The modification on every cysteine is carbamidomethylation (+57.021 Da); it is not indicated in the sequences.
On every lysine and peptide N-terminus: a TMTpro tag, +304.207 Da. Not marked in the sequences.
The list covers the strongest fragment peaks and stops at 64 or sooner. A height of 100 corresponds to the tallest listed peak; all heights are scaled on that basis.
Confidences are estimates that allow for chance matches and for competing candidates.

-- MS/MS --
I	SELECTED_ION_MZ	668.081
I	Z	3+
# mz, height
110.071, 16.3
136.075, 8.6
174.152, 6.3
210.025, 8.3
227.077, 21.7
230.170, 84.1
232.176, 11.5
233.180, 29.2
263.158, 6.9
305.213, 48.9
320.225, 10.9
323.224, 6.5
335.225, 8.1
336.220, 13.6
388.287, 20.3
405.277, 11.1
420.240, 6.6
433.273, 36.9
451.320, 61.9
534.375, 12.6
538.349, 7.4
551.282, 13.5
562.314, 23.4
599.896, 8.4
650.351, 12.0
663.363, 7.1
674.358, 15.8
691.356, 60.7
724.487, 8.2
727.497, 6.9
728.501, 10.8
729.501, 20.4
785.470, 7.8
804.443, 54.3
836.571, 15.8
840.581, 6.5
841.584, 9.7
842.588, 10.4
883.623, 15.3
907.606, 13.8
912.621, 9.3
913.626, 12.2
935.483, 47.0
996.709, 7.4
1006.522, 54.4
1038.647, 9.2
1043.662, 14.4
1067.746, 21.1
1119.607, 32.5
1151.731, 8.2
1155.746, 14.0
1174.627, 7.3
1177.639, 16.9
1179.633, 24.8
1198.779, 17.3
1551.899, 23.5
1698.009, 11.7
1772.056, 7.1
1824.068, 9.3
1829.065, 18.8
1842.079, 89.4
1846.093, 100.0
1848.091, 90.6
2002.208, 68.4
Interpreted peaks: 451.320 (y(1)) | 883.623 (y(2)) | 996.709 (y(3)) | 1067.746 (y(4)) | 534.375 (y(4)²⁺) | 1198.779 (y(5)) | 599.896 (y(5)²⁺) | 785.470 (y(8)²⁺) | 433.273 (b(1)) | 562.314 (b(2)) | 691.356 (b(3)) | 804.443 (b(4)) | 935.483 (b(5)) | 1006.522 (b(6)) | 1119.607 (b(7)) | 1551.899 (b(8)) | 405.277 (a(1)) | 663.363 (a(3)) | 2002.208 (parent) | 305.213 (tag ion)
Match: QEELMALKK
Match confidence: 0.99
Other contenders: -
Mods: only the fixed ones
Matched intensity: 42%
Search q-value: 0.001
Protein match: Keratin, type I cytoskeletal 9 (KRT9, P35527)
Protein positions: 282-290
Neutral mass: 2001.221 Da
Residues whose order the peaks leave open: none

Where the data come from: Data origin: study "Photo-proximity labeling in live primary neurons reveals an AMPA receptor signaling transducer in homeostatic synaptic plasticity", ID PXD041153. This one is from Rattus norvegicus. Sample details: material: primary neurons. Digestion was done with trypsin. Data acquired on Orbitrap Exploris 480. Multiply charged fragments may be listed at their singly charged m/z, since the data were charge-deconvoluted.